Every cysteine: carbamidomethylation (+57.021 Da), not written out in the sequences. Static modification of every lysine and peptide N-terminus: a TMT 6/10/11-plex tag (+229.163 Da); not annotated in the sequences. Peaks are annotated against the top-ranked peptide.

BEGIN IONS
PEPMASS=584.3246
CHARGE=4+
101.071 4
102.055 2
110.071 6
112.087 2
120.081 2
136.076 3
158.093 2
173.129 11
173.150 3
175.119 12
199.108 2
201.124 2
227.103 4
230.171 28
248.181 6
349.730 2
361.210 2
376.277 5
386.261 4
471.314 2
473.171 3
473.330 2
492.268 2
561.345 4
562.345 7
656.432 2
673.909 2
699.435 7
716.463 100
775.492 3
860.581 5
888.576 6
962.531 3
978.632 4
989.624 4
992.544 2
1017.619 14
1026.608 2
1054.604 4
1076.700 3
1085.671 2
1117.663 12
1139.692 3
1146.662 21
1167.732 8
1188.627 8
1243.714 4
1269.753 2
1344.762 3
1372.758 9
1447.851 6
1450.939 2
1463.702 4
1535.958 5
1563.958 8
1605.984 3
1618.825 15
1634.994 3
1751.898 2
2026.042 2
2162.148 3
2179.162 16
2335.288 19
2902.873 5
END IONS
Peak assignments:
- 175.119: y1
- 716.463: y4
- 962.531: y6
- 1188.627: y8
- 361.210: b1
- 775.492: b3
- 888.576: b4
- 1017.619: b5
- 1146.662: b6
- 1243.714: b7
- 1372.758: b8
- 1618.825: b10
- 158.093: y1-NH3
- 699.435: y4-NH3
- 349.730: y4-H2O++
- 860.581: a4
- 989.624: a5
- 1344.762: a8
- 199.108: internal-EP-CO
- 227.103: internal-EP
- 473.171: internal-PEMD
- 102.055: E immonium
- 112.087: R-NH3 immonium
- 230.171: cleaved tag
First choice: MKGLEEPEMDPKSR (confident, 99%)
PTMs: only the fixed ones; Molecular formula: C92[13C]12H175N22[15N]3O30S2; Calculated mass: 2333.2692 Da; Source protein: Heterogeneous nuclear ribonucleoprotein U-like protein 2 (HNRNPUL2, Q1KMD3); Neutral mass: 2333.269 Da; Residues whose order the peaks leave open: K2-G3, M9-D10, P11-S13

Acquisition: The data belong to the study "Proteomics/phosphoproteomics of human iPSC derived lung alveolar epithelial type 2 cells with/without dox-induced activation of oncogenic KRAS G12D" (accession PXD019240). The sample comes from Homo sapiens. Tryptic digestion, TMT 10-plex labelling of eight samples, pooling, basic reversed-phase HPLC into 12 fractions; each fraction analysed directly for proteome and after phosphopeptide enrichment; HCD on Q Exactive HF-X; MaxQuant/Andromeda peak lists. Digestion: trypsin. The mass spectrometer used for acquisition was Q Exactive HF-X. Fragment peaks have been charge-reduced to 1+ wherever their charge could be determined.